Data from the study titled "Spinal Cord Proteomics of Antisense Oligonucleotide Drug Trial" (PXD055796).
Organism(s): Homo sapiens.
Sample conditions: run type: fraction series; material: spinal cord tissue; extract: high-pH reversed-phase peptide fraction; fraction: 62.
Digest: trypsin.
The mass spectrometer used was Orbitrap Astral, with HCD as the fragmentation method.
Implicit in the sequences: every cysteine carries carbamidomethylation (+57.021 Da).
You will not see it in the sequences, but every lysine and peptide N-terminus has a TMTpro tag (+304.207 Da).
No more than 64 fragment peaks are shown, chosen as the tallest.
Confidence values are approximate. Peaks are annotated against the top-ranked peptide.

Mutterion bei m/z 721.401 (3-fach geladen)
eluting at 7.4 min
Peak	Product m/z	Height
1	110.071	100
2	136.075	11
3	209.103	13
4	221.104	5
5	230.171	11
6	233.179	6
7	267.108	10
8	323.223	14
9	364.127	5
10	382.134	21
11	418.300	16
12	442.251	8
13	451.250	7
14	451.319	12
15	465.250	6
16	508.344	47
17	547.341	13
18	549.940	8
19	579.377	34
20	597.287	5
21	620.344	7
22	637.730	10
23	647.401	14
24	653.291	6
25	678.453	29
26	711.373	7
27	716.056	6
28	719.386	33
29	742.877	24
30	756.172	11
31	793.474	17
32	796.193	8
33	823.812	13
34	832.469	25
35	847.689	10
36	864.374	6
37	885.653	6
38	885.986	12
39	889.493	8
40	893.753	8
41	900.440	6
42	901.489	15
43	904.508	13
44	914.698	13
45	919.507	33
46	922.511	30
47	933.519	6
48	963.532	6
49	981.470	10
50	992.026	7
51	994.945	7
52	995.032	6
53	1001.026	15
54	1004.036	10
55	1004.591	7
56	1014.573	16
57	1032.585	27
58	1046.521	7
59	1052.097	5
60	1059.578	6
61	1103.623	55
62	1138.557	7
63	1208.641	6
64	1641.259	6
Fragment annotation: y1 +K = 451.319; y2 +G = 508.344; y3 +A = 579.377; y4 +V = 678.453; y5 +D = 793.474; y6 +E = 922.511; y7 +H = 1059.578; b1 +L = 418.300; b2 +E = 547.341; b4 +GD = 719.386; b5 +L = 832.469; b6 +S = 919.507; b7 +L = 1032.585; b8 +A = 1103.623; b11++ +HED = 742.877; y6-H2O = 904.508; b6-H2O = 901.489; b7-H2O = 1014.573; a7 = 1004.591; internal-AH = 209.103; internal-HE = 267.108; internal-HED-H2O = 364.127; internal-HED = 382.134; immonium H = 110.071
Ranked matches:
1. LEGDLSLAHEDVAGK [confident]
Modifications: only the fixed ones; Share of listed intensity explained: 64%; Bond coverage: 13 of 14; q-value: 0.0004; Protein's organism: Homo sapiens; Neutral mass: 2161.181 Da